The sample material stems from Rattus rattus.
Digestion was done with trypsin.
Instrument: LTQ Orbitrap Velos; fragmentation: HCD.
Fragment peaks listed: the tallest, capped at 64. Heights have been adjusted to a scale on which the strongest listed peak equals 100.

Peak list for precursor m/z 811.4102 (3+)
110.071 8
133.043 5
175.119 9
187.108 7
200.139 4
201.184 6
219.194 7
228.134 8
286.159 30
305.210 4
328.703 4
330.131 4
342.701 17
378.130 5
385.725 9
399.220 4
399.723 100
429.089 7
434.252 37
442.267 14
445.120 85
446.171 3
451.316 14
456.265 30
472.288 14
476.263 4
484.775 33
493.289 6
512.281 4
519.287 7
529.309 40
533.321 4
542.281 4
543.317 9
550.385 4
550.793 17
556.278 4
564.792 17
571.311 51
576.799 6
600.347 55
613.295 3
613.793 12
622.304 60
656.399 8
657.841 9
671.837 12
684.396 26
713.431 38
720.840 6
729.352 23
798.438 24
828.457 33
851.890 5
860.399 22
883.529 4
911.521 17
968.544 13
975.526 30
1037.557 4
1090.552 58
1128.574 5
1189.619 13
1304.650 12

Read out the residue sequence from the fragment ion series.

Precursor m/z 811.4102, charge 3+, neutral mass 2431.209 Da.

y series, reading in from the C-terminus, initial value water plus a proton (19.018):
y1 175.119: +156.101 = R
y 472.288: +297.169 = an unread stretch
y 529.309: +57.021 = G
y 600.347: +71.038 = A
y 713.431: +113.084 = L/I
y 828.457: +115.026 = D
y 975.526: +147.069 = F
y 1090.552: +115.026 = D
y 1189.619: +99.067 = V
y 1304.650: +115.031 = D
Last y ion to whole peptide (MH+): 1127.57 = an unread stretch

From a start of one proton (1.007), the b ions read from the N-terminal end:
b1 434.252: +433.245 = E with the terminal +304.21
b2 571.311: +137.059 = H
b3 684.396: +113.085 = L/I
b4 798.438: +114.042 = N
b5 911.521: +113.083 = L/I
b6 968.544: +57.023 = G
b7 1128.574: +160.030 = C(+57.02)

That gives (+304.21)-EHLNLGC(+57.02)DVDFDLAG<297.169>R; these steps do not settle the rest. Each L may be isoleucine.

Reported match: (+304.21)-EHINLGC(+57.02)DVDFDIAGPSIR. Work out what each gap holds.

297.169 = PSI (calculated 297.169)
Peptide mass: 2431.211 Da (calculated).

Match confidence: very high, 99%
Peak labels: imm. H at 110.07 | imm. C(cam) at 133.04 | y1 at 175.12 | y4-NH3^2+ at 228.13 | b2^2+ at 286.16 | tag ion at 305.21 | internal DVD at 330.13 | b3^2+ at 342.70 | internal DFD at 378.13 | b4^2+ at 399.72 | b1 at 434.25 | internal LGC(+57.02)D at 446.17 | b5^2+ at 456.27 | y4 at 472.29 | b6-NH3^2+ at 476.26 | b6^2+ at 484.78 | y5-NH3 at 512.28 | y5 at 529.31 | a2 at 543.32 | b7-NH3^2+ at 556.28 | b7^2+ at 564.79 | b2 at 571.31 | y6 at 600.35 | b8-H2O^2+ at 613.30 | b8-NH3^2+ at 613.79 | b8^2+ at 622.30 | a3 at 656.40 | b9^2+ at 671.84 | b3 at 684.40 | y7 at 713.43 | b10-NH3^2+ at 720.84 | b10^2+ at 729.35 | b4 at 798.44 | y8 at 828.46 | b12-NH3^2+ at 851.89 | b12^2+ at 860.40 | a5 at 883.53 | b5 at 911.52 | b6 at 968.54 | y9 at 975.53 | y10 at 1090.55 | b7 at 1128.57 | y11 at 1189.62 | y12 at 1304.65